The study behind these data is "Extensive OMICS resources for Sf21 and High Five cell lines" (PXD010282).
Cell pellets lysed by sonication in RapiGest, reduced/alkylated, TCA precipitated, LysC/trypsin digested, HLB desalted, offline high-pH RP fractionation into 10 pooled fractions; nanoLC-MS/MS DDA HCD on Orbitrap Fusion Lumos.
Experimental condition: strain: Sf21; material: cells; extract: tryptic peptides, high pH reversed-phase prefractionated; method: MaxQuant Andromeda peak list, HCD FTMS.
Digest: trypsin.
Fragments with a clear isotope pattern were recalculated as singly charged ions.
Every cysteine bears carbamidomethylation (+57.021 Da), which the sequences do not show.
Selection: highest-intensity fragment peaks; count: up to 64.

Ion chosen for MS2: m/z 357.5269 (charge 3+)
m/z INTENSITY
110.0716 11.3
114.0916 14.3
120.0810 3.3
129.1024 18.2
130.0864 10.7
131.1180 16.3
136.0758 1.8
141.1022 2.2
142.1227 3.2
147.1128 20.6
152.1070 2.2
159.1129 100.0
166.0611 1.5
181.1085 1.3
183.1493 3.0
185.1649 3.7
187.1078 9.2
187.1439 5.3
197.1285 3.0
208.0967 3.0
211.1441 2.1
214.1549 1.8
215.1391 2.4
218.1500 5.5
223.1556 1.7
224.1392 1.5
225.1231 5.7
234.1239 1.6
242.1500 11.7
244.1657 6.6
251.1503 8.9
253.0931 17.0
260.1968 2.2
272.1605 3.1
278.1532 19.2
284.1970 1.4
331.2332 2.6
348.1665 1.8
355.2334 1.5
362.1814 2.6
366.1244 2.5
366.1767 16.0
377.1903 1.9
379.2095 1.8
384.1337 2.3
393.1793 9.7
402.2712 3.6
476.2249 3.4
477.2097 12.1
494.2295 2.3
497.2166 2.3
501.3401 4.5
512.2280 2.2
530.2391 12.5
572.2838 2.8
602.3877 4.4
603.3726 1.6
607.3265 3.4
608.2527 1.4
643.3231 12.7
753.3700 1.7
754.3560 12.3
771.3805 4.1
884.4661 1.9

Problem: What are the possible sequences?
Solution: SVLQLHDMK
Assignment confidence: 99%

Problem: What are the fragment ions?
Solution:
110.0716: immonium H
129.1024: y1-H2O
130.0864: y1-NH3
147.1128: y1
159.1129: a2
187.1078: b2
214.1549: int. LQ-CO
223.1556: int. LH-CO
242.1500: int. LQ
251.1503: int. LH
253.0931: int. HD
278.1532: y2
355.2334: int. LQL
366.1767: int. LHD
377.1903: y6-H2O++
379.2095: int. QLH
384.1337: int. HDM
393.1793: y3
497.2166: int. LHDM
512.2280: y4-H2O
530.2391: y4
643.3231: y5
753.3700: y6-H2O
754.3560: y6-NH3
771.3805: y6
884.4661: y7

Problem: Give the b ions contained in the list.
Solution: b2.

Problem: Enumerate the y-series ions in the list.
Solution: y1, y2, y3, y4, y5, y6 and y7.

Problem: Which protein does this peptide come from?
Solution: Prolyl endopeptidase (LOC118272280, A0A9R0EM49, Spodoptera frugiperda), residues 417 to 425; number of other genes with the same peptide: 1.

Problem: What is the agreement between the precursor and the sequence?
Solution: The error is -0.1 ppm relative to the theoretical m/z of 357.5269.